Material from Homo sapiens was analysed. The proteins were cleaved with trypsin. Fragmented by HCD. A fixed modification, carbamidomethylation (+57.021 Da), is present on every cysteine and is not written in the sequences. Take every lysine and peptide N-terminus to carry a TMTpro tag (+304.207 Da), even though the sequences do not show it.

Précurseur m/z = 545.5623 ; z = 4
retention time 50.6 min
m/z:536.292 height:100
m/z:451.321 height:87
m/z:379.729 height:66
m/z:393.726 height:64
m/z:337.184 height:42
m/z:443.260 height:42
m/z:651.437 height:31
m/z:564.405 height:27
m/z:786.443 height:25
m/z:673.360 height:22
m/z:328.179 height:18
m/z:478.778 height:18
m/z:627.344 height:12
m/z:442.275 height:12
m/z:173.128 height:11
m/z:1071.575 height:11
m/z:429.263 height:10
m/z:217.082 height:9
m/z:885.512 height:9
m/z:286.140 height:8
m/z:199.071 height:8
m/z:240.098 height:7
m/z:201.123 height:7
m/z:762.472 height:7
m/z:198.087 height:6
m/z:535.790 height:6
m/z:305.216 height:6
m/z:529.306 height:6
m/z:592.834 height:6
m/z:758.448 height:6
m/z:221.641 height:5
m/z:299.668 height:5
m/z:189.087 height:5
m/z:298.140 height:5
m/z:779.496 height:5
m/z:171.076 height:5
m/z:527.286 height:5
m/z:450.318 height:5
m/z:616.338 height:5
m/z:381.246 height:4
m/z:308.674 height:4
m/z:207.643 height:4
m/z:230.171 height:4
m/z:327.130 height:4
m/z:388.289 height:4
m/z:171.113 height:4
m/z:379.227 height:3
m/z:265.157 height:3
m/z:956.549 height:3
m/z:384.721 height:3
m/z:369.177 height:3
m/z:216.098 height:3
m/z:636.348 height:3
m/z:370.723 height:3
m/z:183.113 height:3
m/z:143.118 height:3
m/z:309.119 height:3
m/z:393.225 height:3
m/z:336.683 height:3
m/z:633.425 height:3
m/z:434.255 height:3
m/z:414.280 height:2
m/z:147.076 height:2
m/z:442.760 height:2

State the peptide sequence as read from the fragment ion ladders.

Neutral precursor mass: 2178.220 Da, from m/z 545.5623 at charge 4+.

y ladder (C-terminus first), start = water + proton (19.018):
y1 451.321: +432.303 = K(+304.21)
y2 564.405: +113.084 = L/I
y3 651.437: +87.032 = S
y4 779.496: +128.059 = Q
From the last y ion to the intact peptide (MH+): 1399.73 = unidentified residues

Reading from the N-terminal end, the b series starts at a proton (1.007):
b1 442.275: +441.268 = H with the terminal +304.21
b2 529.306: +87.031 = S
b3 616.338: +87.032 = S
b4 673.360: +57.022 = G
b5 786.443: +113.083 = L/I
b6 885.512: +99.069 = V
b7 956.549: +71.037 = A
b8 1071.575: +115.026 = D

Between the cleavages of b 1071.575 and y 779.496, by the precursor mass: 329.16 = unidentified residues

What the steps support is HSSGLVAD[gap 329.16]QSLK; they leave the rest open. L = Leu or Ile.

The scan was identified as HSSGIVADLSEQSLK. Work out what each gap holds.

- LSE: calculated 329.159, observed 329.16
Peptide mass: 2178.214 Da (calculated).

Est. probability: 99%
Interpreted peaks: 451.321 -> y(1) | 564.405 -> y(2) | 651.437 -> y(3) | 779.496 -> y(4) | 442.275 -> b(1) | 221.641 -> b(1)²⁺ | 529.306 -> b(2) | 265.157 -> b(2)²⁺ | 616.338 -> b(3) | 308.674 -> b(3)²⁺ | 673.360 -> b(4) | 337.184 -> b(4)²⁺ | 786.443 -> b(5) | 393.726 -> b(5)²⁺ | 885.512 -> b(6) | 443.260 -> b(6)²⁺ | 956.549 -> b(7) | 478.778 -> b(7)²⁺ | 1071.575 -> b(8) | 536.292 -> b(8)²⁺ | 592.834 -> b(9)²⁺ | 636.348 -> b(10)²⁺ | 633.425 -> y(3)-H2O | 762.472 -> y(4)-NH3 | 381.246 -> y(4)-H2O²⁺ | 299.668 -> b(3)-H2O²⁺ | 328.179 -> b(4)-H2O²⁺ | 384.721 -> b(5)-H2O²⁺ | 434.255 -> b(6)-H2O²⁺ | 527.286 -> b(8)-H2O²⁺ | 627.344 -> b(10)-H2O²⁺ | 414.280 -> a(1) | 758.448 -> a(5) | 143.118 -> int. GI-CO | 171.113 -> int. GI | 173.128 -> int. LS-CO | 183.113 -> int. LS-H2O | 189.087 -> int. SE-CO | 198.087 -> int. QS-H2O | 199.071 -> int. SE-H2O | 201.123 -> int. LS | 216.098 -> int. QS | 217.082 -> int. SE | 286.140 -> int. VAD | 305.216 -> cleaved tag